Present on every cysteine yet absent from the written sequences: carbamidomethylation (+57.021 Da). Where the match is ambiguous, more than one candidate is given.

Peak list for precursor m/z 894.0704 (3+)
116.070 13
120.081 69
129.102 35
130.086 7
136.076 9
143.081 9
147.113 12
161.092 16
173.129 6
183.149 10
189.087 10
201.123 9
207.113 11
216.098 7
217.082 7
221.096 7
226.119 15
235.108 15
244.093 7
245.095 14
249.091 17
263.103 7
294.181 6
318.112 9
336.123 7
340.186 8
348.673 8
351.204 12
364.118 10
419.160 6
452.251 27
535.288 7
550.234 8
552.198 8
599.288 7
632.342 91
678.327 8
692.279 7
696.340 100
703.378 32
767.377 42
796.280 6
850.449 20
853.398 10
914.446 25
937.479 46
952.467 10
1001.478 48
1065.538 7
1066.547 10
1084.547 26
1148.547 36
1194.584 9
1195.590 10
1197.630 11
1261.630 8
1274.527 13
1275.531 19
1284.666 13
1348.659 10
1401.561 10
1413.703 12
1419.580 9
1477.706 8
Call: STM[+15.9949]TDFDFNKESLFSFAPM[+15.9949]TGFK
Conf.: firm
Modifications: oxidation on M3 and oxidation on M19
Elemental formula: C121H174N26O39S2
Calculated mass: 2679.1873 Da
Error: +0.8 ppm
Matched intensity: 84%
Bonds covered: 16 of 22
Stretches of unproven order: S1-T2, T4-D5, F6-K10
What each peak is: 120.081: imm F | 129.102: y1-H2O | 130.086: y1-NH3 | 147.113: y1 | 161.092: a2 | 173.129: internal-SL-CO | 189.087: b2 | 201.123: internal-SL | 207.113: internal-FS-CO | 217.082: internal-TD | 221.096: internal-TM[+15.9949]-CO | 235.108: internal-FS | 245.095: internal-PM[+15.9949] | 249.091: internal-TM[+15.9949] | 263.103: internal-DF | 294.181: y2 | 318.112: b3-H2O | 336.123: b3 | 348.673: y6++ | 351.204: y3 | 364.118: internal-M[+15.9949]TD | 419.160: b4-H2O | 452.251: y4 | 535.288: y5-CH4SO | 550.234: internal-PM[+15.9949]TGF | 552.198: b5 | 599.288: y5 | 632.342: y6-CH4SO | 678.327: y6-H2O | 696.340: y6 | 703.378: y7-CH4SO | 767.377: y7 | 796.280: b7-H2O | 850.449: y8-CH4SO | 914.446: y8 | 937.479: y9-CH4SO | 1001.478: y9 | 1084.547: y10-CH4SO | 1148.547: y10 | 1197.630: y11-CH4SO | 1261.630: y11 | 1284.666: y12-CH4SO | 1348.659: y12 | 1401.561: b12-H2O | 1413.703: y13-CH4SO | 1419.580: b12 | 1477.706: y13

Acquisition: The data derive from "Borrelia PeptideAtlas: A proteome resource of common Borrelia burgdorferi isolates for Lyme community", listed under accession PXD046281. Sample species: Borreliella burgdorferi. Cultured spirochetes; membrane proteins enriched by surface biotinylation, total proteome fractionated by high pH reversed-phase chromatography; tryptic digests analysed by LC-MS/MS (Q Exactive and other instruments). Sample details: run type: fraction series; strain: B31-5A4; extract: total proteome, high pH reversed-phase fractionation; fraction: fraction 10.